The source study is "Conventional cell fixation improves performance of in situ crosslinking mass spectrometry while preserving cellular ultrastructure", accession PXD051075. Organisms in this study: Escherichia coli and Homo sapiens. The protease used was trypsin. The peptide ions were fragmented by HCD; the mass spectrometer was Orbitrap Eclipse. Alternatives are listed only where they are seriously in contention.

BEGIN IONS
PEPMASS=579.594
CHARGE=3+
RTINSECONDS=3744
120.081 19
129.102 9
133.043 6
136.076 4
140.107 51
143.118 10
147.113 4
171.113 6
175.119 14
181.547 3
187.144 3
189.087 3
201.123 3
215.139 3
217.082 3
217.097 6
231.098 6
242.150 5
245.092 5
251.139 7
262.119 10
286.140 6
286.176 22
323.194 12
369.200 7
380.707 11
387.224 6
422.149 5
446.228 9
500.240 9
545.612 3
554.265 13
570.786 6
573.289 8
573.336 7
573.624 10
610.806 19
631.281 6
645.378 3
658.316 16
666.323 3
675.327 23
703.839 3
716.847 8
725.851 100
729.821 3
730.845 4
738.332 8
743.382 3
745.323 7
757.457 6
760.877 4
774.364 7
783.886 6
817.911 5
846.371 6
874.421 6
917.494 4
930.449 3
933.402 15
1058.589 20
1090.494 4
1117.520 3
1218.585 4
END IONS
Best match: FNC(cam)PTK(prop)STNMMGHR (90%)
Modifications: carbamidomethylation on C3 and propionylation on K6
Intensity explained: 23%
Bond coverage: 10 of 13
Source protein: Translocation protein SEC62 (SEC62, Q99442)
Location: 30-43
Stretches of unproven order: F1-N2, P4-T5, G12-H13
Assignments:
y1+	175.119
y3+	369.200
y4+	500.240
y5+	631.281
y6+	745.323
y7+	846.371
y8+	933.402
y9+	1117.520
y11++	658.316
y12++	738.332
b2+	262.119
b3+	422.149
y12-NH3++	729.821
b2-NH3+	245.092
imm. F	120.081
imm. C(cam)	133.043